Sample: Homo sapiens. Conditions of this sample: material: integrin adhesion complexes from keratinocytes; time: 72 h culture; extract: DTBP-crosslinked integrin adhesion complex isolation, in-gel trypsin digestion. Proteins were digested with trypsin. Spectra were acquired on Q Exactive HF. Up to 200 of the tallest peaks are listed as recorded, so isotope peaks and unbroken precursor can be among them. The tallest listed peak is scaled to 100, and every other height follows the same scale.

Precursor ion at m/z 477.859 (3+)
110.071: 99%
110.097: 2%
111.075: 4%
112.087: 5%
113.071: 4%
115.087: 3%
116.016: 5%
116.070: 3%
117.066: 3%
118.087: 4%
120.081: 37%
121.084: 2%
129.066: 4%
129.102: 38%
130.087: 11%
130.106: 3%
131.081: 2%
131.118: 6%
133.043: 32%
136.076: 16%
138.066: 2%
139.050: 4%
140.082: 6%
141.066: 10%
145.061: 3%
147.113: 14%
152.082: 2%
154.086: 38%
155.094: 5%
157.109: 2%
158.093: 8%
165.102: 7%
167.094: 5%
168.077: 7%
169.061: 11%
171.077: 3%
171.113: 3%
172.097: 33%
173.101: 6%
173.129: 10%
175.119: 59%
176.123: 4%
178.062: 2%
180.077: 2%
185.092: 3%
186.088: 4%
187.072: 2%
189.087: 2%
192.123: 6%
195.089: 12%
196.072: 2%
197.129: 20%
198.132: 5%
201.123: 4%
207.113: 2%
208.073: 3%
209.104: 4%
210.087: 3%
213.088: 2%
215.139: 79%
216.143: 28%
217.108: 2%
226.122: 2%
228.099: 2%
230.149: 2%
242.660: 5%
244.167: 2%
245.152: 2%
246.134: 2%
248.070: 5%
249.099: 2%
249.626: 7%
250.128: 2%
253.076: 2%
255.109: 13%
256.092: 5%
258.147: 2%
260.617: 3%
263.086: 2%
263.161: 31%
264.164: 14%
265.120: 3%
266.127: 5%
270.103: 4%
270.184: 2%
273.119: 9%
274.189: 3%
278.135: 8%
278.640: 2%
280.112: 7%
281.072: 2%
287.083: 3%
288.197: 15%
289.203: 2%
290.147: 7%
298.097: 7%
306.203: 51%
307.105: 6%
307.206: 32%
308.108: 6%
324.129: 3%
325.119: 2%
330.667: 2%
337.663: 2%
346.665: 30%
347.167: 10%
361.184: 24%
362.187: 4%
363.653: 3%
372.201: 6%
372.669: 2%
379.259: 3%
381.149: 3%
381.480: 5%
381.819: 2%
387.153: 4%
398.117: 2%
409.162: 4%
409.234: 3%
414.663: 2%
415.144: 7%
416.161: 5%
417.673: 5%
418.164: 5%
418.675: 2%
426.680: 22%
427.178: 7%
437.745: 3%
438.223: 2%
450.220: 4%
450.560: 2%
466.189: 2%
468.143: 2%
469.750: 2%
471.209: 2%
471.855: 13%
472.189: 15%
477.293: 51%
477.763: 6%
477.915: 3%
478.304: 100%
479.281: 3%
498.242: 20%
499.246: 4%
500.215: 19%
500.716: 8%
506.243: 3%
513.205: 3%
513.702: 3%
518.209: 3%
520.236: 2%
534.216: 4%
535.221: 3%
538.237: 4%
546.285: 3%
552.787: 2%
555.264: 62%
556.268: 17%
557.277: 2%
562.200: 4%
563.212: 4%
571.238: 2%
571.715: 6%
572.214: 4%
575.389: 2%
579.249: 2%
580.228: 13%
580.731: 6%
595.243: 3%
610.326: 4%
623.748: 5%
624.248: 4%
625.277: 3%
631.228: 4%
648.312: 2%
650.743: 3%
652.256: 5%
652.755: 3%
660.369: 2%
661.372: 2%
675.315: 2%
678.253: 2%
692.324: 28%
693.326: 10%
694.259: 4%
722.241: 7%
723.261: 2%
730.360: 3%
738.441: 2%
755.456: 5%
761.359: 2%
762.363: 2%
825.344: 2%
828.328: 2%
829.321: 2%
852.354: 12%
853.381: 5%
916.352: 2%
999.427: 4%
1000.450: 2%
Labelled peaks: immonium H = 110.071, immonium H M+1 = 111.075, immonium R-NH3 = 112.087, int(GS-CO) = 117.066, immonium F = 120.081, immonium F M+1 = 121.084, immonium C(cam) = 133.043, int(GS) = 145.061, y1-H2O = 157.109, a2 = 158.093, int(HG-CO) = 167.094, b2-H2O = 168.077, b2-NH3 = 169.061, y1 = 175.119, y1 M+1 = 176.123, b2 = 186.088, int(AD) = 187.072, int(HG) = 195.089, int(HA) = 209.104, int(SC[Carbamidomethyl]) = 248.070, y4++ = 249.626, y4++ M+1 = 250.128, b3-H2O = 255.109, b3-NH3 = 256.092, int(GHA) = 266.127, int(C[Carbamidomethyl]H-CO) = 270.103, b3 = 273.119, y5++ = 278.135, int(C[Carbamidomethyl]F-CO) = 280.112, y2 = 290.147, int(C[Carbamidomethyl]H) = 298.097, int(C[Carbamidomethyl]F) = 308.108, int(HAD) = 324.129, y6-H2O++ = 337.663, y6++ = 346.665, y6++ M+1 = 347.167, y3 = 361.184, y3 M+1 = 362.187, b4-H2O = 415.144, y7-H2O++ = 417.673, y7-NH3++ = 418.164, y7++ = 426.680, y7++ M+1 = 427.178, prec-H2O+++ = 471.855, prec-NH3+++ = 472.189, y4 = 498.242, y4 M+1 = 499.246, y8++ = 500.215, y8++ M+1 = 500.716, y5-NH3 = 538.237, y5 = 555.264, y5 M+1 = 556.268, b10++ = 571.715, b10++ M+1 = 572.214, y10++ = 623.748, y10++ M+1 = 624.248, y11++ = 652.256, y11++ M+1 = 652.755, y6 = 692.324, y6 M+1 = 693.326, b6-H2O = 722.241, y7 = 852.354, y8 = 999.427
Plausible peptides:
- QGSC[Carbamidomethyl]FC[Carbamidomethyl]HGHADR (near certain)
Modified residues: carbamidomethylation on C4 and carbamidomethylation on C6
Calculated monoisotopic mass: 1430.5568 Da
Share of listed intensity explained: 44%
Backbone bonds with an ion: 11 of 11
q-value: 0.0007
Source protein: Laminin subunit beta-3 (LAMB3, Q13751)
Location: 247-258
Taxon: Homo sapiens
Observed mass: 1430.555 Da
Cleavage: one end was not made by the enzyme